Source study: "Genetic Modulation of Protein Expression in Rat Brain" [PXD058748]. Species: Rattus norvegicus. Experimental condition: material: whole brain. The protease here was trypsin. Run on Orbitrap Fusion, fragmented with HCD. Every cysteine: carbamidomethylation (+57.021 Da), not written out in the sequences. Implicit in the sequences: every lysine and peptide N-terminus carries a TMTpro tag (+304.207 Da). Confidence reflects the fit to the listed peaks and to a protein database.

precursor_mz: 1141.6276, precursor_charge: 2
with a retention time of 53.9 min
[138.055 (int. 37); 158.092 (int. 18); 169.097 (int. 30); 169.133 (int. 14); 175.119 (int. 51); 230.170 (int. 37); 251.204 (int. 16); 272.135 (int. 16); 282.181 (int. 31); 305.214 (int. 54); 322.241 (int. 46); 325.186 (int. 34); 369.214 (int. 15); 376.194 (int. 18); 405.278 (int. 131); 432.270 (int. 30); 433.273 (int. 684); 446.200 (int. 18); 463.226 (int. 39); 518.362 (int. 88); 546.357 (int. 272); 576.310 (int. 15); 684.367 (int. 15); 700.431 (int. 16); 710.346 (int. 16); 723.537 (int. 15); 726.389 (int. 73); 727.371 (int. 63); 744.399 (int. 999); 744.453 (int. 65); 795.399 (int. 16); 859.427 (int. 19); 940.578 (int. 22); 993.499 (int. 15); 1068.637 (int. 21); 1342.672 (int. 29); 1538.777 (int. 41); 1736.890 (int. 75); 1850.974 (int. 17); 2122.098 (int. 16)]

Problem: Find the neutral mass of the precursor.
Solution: Multiplying (m/z − 1.00728) by 2 gives a neutral mass of 2281.241 Da.

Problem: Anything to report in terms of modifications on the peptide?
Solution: No modifications to list.

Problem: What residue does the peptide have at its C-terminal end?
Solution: Arginine (R).

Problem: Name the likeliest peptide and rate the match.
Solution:
1. QLPTPVGAVQQDPALSSNR	99%

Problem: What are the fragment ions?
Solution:
* 158.092 = y1-NH3
* 169.097 = PA internal
* 175.119 = y1
* 272.135 = y2-NH3
* 282.181 = PAL internal
* 305.214 = cleaved tag
* 325.186 = PVGA internal
* 369.214 = PALS internal
* 376.194 = y3
* 405.278 = a1
* 433.273 = b1
* 446.200 = y4-NH3
* 463.226 = y4
* 518.362 = a2
* 546.357 = b2
* 576.310 = y5
* 726.389 = y7-H2O
* 727.371 = y7-NH3
* 744.399 = y7
* 744.453 = b4
* 859.427 = y8
* 940.578 = b6
* 1068.637 = b8
* 1342.672 = y13
* 1736.890 = y17

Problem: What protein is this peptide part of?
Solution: Casein kinase I isoform gamma-3 (Csnk1g3, Q62763), residues 330 to 348.